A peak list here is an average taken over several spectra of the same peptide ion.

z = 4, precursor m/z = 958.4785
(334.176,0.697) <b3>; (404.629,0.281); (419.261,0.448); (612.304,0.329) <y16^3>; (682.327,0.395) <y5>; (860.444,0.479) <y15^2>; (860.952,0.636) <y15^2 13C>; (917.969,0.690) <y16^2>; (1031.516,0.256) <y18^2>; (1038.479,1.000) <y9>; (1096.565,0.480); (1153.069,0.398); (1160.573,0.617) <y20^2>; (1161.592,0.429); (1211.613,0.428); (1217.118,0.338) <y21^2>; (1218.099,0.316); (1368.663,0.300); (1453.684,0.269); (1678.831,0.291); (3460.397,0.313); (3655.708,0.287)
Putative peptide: YGIILDGAFFN[Deamidated]WLEENLDALLRLDGPAMAYC[Carbamidomethyl]IR, probability 90%
Monoisotopic mass: 3829.8848 Da
Bond coverage: 8 of 32
Protein match: 3-dehydroquinate synthase (aroB, P07639)
Order not fixed by the main ion series: Y1-I3, I4-W12, N16-L17, A19-D24, G25-M28, A29-R33

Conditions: Organism of origin: Escherichia coli. The spectra were recorded with HCD fragmentation.